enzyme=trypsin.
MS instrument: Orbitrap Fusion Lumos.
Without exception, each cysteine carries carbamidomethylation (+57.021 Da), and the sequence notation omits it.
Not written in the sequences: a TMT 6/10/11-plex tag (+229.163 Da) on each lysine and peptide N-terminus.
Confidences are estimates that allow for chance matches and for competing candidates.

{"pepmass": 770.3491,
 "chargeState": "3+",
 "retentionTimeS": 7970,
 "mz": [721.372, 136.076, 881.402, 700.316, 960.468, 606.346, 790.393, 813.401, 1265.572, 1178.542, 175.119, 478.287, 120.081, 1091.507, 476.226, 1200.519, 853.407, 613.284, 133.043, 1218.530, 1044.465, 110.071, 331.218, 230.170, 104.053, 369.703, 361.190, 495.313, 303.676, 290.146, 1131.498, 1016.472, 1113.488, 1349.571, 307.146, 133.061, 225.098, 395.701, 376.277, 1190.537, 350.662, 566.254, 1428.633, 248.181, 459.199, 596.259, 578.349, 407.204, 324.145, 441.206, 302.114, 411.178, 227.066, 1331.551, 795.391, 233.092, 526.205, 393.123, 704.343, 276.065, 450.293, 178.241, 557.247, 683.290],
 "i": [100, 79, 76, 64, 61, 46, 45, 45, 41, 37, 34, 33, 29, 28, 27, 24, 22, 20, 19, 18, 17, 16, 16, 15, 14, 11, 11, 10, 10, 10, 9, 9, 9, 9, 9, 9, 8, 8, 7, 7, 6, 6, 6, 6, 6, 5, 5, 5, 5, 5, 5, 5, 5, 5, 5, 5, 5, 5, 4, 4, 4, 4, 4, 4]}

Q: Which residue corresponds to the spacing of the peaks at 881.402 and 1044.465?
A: Between the peaks lies a gap of 163.063, matching tyrosine (Y), for which the residue mass is 163.063.

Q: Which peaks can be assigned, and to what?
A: 175.119 y1 +R; 290.146 y2 +D; 476.226 y3 +W; 613.284 y4 +H; 307.146 y4++; 700.316 y5 +S; 350.662 y5++; 813.401 y6 +L; 407.204 y6++; 960.468 y7 +F; 1091.507 y8 +M; 1178.542 y9 +S; 1265.572 y10 +S; 1428.633 y11 +Y; 331.218 b1 +T; 478.287 b2 +F; 606.346 b3 +Q; 721.372 b4 +D; 881.402 b5 +C; 1044.465 b6 +Y; 1131.498 b7 +S; 1218.530 b8 +S; 1349.571 b9 +M; 459.199 y3-NH3; 596.259 y4-NH3; 683.290 y5-NH3; 795.391 y6-H2O; 704.343 b4-NH3; 1113.488 b7-H2O; 1200.519 b8-H2O; 1331.551 b9-H2O; 450.293 a2; 578.349 a3; 853.407 a5; 1016.472 a6; 1190.537 a8; 225.098 internal SH; 276.065 internal DC; 302.114 internal WD; 324.145 internal HW; 411.178 internal SHW; 526.205 internal SHWD; 104.053 imm M; 110.071 imm H; 120.081 imm F; 133.043 imm C(cam); 136.076 imm Y; 230.170 tag ion

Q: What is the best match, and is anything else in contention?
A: TFQDCYSSMFLSHWDR 99%

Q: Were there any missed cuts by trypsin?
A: Missed cleavages: none.

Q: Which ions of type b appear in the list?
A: b1, b2, b3, b4, b5, b6, b7, b8 and b9.

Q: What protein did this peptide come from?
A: Enoyl-CoA hydratase, mitochondrial (A0ABI7X9J1), residues 331 to 346.

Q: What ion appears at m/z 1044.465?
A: What appears at m/z 1044.465 is b6, namely the first 6 residues (TFQDCY), charge 1+.